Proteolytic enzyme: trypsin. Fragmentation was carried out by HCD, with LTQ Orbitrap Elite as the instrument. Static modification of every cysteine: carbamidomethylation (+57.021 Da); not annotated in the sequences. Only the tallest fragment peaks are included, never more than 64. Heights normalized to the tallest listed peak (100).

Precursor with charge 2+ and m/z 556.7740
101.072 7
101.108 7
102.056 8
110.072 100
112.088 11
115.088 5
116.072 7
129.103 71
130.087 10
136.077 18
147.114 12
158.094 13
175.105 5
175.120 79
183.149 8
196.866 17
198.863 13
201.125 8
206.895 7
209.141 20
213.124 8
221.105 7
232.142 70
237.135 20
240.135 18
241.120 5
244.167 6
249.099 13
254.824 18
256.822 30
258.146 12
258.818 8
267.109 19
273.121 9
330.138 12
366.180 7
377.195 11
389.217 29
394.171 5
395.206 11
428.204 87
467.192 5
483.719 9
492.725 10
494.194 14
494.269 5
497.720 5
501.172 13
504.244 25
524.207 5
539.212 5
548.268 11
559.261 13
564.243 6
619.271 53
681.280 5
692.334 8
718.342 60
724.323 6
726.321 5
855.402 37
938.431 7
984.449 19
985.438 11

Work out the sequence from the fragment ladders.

Since the precursor at m/z 556.7740 has charge 2+, its neutral mass is 1111.533 Da.

Stepping through the y ions from the C-terminus, beginning from water plus a proton (19.018):
y1 175.120: +156.102 = R
y3 389.217: +214.097 = perhaps D + V (order unknown)
y4 504.244: +115.027 = D
y5 619.271: +115.027 = D
y6 718.342: +99.071 = V
y7 855.402: +137.060 = H
y8 984.449: +129.047 = E
MH+ exceeds the last y ion by 128.09, corresponding to K

Starting from a proton (1.007), the b series reads from the N-terminus:
b2 258.146: +257.139 = perhaps E + K, or R + T (order unknown)
b3 395.206: +137.060 = H
b4 494.269: +99.063 = V
b6 724.323: +230.054 = maybe D + D
b8 938.431: +214.108 = perhaps D + V (order unknown)
Spacing between the final b ion and MH+ minus water: 156.10 = R

That gives KEHVDD[214.108 Da]R; these steps do not settle the rest.

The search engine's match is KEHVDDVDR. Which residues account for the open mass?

214.108 = VD (calculated 214.095)
Its calculated mass is 1111.526 Da, and the precursor gives 1111.533.

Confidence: 0.99
Peak labels:
  175.12 y1
  389.22 y3
  504.24 y4
  619.27 y5
  718.34 y6
  855.40 y7
  428.20 y7^2+
  984.45 y8
  492.73 y8^2+
  258.15 b2
  395.21 b3
  494.27 b4
  724.32 b6
  938.43 b8
  158.09 y1-NH3
  273.12 y2-NH3
  483.72 y8-H2O^2+
  240.14 b2-H2O
  241.12 b2-NH3
  377.20 b3-H2O
  101.11 a1
  209.14 int(HV-CO)
  237.14 int(HV)
  249.10 int(EH-H2O)
  267.11 int(EH)
  366.18 int(EHV)
  467.19 int(HVDD)
  102.06 imm. E
  110.07 imm. H
  112.09 imm. R-NH3